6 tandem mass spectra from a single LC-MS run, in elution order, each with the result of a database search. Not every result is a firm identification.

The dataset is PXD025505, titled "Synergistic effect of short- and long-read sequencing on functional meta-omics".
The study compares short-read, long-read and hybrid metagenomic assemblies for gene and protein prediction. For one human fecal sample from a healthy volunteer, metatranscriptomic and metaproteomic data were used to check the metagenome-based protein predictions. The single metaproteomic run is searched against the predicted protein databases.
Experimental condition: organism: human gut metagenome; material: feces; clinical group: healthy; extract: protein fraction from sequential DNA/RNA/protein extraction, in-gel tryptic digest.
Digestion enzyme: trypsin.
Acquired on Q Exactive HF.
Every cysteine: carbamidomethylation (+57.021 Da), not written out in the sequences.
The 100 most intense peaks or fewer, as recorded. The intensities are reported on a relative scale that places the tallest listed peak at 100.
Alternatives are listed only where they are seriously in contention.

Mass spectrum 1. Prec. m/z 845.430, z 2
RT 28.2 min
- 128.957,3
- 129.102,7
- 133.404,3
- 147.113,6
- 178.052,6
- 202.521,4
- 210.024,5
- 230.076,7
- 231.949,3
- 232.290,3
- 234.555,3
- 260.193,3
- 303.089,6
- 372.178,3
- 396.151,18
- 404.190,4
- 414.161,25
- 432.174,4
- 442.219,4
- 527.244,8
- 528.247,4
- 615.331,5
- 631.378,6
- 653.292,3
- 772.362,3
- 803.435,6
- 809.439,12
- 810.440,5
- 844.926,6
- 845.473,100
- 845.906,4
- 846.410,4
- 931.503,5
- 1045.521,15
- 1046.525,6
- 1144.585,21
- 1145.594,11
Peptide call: DNTTIVNGAGDKENIK picked at isotope +1 [99%]
Cleavages seen: 9 of 15
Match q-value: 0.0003
Stretches of unproven order: D1-N2, G8-A9, G10-D11, K12-N14
Fragment matches: y1-H2O 129.102; y1 147.113; b2 230.076; y2 260.193; b4-H2O 414.161; b4 432.174; b5-H2O 527.244; b5-H2O isotope 528.247; y5 631.378; y7 803.435; precursor^2+ 844.926; y9 931.503; y10 1045.521; y10 isotope 1046.525; y11 1144.585; y11 isotope 1145.594

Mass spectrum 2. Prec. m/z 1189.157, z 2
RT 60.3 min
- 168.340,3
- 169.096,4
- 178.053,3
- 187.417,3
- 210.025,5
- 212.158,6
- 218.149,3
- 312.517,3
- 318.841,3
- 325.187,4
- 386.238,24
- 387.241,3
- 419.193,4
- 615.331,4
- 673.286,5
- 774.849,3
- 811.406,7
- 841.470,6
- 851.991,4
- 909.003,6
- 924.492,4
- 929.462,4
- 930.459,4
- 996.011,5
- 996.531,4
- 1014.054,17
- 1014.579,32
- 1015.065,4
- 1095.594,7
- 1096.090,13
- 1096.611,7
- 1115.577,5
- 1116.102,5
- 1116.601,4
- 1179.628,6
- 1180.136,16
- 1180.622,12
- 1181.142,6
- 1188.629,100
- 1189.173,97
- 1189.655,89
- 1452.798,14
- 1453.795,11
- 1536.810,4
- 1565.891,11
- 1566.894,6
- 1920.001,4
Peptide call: VSYPINHIENIVRPISSAPAAK picked at isotope +1 [90%]
Cleavages seen: 11 of 21
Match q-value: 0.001
Stretches of unproven order: V1-S2, P4-I5, E9-R13, P14-S17, P19-A20
Fragment matches: b2-H2O 169.096; y2 218.149; PIN internal 325.187; y4 386.238; y4 isotope 387.241; b7 811.406; y9 841.470; y16^2+ 851.991; y17^2+ 909.003; b8 924.492; y19^2+ 1014.054; y20^2+ 1095.594; y20^2+ isotope 1096.090; b21^2+ 1115.577; precursor-H2O^2+ 1179.628; precursor-NH3^2+ 1180.136; y14 1452.798; y14 isotope 1453.795; y15 1565.891; y15 isotope 1566.894; b17 1920.001

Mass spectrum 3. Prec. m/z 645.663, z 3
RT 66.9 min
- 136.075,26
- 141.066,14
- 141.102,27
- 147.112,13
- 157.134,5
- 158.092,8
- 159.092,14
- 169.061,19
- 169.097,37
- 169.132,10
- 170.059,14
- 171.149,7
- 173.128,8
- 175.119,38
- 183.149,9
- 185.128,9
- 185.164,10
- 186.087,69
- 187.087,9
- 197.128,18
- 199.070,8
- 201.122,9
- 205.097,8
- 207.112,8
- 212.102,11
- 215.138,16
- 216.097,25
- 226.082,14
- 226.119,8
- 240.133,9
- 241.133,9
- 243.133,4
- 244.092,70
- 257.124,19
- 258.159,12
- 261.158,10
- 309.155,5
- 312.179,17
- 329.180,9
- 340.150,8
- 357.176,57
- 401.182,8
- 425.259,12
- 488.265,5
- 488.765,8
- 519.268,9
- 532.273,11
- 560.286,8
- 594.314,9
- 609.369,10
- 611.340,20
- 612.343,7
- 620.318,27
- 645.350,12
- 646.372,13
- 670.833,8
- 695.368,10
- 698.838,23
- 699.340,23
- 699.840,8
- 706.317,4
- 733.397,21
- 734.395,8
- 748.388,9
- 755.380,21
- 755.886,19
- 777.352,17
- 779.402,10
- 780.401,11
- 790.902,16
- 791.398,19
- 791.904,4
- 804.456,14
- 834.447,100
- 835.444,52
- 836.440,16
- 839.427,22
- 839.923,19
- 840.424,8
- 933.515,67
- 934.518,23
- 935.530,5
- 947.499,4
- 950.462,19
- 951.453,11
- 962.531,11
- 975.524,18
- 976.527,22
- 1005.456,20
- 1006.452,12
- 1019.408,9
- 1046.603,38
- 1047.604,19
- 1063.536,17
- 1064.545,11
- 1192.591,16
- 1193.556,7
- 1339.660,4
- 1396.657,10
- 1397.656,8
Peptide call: ANAPALGFELDSHWIHR picked at isotope +1 [99%]
Cleavages seen: 14 of 16
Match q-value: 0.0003
Stretches of unproven order: A1-N2, D11-S12
Fragment matches: a2 158.092; imm(W) 159.092; b2-NH3 169.061; y1 175.119; b2 186.087; APA internal 240.133; b3 257.124; y2 312.179; y3 425.259; y8^2+ 532.273; y4-NH3 594.314; y4 611.340; y4 isotope 612.343; y11^2+ 698.838; y11^2+ isotope 699.340; y11^2+ 2nd isotope 699.840; y5 748.388; y12^2+ 755.380; y12^2+ isotope 755.886; y13^2+ 790.902; y13^2+ isotope 791.398; y13^2+ 2nd isotope 791.904; y14^2+ 839.427; y14^2+ isotope 839.923; y14^2+ 2nd isotope 840.424; y7 950.462; y8 1063.536; y8 isotope 1064.545; y9 1192.591; y10 1339.660; y11 1396.657; y11 isotope 1397.656

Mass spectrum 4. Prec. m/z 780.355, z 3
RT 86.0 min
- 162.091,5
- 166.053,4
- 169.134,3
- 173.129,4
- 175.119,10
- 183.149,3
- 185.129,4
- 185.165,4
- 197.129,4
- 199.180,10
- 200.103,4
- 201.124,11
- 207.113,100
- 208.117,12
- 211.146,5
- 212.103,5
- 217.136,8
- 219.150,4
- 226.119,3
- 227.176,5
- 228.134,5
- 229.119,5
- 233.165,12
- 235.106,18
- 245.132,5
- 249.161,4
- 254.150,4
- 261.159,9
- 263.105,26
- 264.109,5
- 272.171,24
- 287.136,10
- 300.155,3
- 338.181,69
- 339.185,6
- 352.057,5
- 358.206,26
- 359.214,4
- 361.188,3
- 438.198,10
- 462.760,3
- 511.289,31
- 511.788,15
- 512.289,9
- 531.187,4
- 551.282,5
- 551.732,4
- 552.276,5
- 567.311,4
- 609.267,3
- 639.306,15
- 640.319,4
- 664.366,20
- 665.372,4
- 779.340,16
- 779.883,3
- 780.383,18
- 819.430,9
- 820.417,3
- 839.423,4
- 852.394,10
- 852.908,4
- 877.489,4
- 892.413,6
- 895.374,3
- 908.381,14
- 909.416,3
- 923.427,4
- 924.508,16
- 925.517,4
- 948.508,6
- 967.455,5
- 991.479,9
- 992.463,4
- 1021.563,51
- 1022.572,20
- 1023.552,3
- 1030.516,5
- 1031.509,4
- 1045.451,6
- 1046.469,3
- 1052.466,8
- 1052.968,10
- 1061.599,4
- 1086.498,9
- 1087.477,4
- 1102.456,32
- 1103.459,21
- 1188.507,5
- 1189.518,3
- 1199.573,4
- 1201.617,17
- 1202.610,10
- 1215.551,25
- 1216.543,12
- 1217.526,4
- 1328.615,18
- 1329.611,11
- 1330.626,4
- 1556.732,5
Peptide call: SFGDNNFDILLGHEYYDYR picked at isotope +1 [99%]
Cleavages seen: 11 of 18
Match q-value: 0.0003
Stretches of unproven order: S1-F2, G3-N5, D8-I9, E14-D17
Fragment matches: y1 175.119; a2 207.113; a2 isotope 208.117; b2 235.106; y2 338.181; y2 isotope 339.185; y8^2+ 551.732; y13^2+ 852.394; y6 908.381; y14^2+ 909.416; y7 1045.451; y17^2+ 1052.466; y17^2+ isotope 1052.968; y8 1102.456; y8 isotope 1103.459; y9 1215.551; y10 1328.615; y10 isotope 1329.611; y12 1556.732

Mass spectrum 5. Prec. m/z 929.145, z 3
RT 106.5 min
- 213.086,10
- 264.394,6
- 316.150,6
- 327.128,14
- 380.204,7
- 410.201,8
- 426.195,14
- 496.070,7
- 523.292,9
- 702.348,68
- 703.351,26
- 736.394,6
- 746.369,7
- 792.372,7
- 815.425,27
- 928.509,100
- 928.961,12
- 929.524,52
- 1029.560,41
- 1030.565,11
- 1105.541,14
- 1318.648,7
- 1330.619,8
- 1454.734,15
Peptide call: ANDGGLANILDYIPDNVTLLPNTSGAR picked at isotope +1 [55%]; alternatively anything else [45%]
Fragment matches: PD internal 213.086; PDN internal 327.128; PDNV internal 426.195; y7 702.348; y7 isotope 703.351; y8 815.425; y10 1029.560; y10 isotope 1030.565; y14 1454.734

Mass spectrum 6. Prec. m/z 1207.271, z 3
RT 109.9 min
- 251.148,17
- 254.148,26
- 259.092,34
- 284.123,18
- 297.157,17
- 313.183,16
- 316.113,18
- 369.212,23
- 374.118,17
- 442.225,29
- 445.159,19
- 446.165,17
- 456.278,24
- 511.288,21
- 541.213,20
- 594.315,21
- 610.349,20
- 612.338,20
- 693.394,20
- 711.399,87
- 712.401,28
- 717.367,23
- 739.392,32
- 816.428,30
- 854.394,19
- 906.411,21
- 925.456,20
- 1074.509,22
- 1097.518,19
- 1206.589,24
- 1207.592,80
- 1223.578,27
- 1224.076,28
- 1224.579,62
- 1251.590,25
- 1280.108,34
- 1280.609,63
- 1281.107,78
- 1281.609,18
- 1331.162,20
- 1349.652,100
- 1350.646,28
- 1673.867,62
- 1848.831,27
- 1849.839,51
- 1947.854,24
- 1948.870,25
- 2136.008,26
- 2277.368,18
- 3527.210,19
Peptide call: AVVSGPVTPECPGSILQMHPDCILVADEEALSLL picked at isotope +2 [60%]; alternatively anything else [40%]
Fragment matches: GPV internal 254.148; ADE internal 316.113; DEE internal 374.118; b6 511.288; b7 610.349; b8-H2O 693.394; b8 711.399; b8 isotope 712.401; b11 1097.518; precursor^3+ 1206.589; b23^2+ 1223.578; b23^2+ isotope 1224.076; b23^2+ 2nd isotope 1224.579; b13 1251.590; b24^2+ 1280.108; b24^2+ isotope 1280.609; b24^2+ 2nd isotope 1281.107; b24^2+ 3rd isotope 1281.609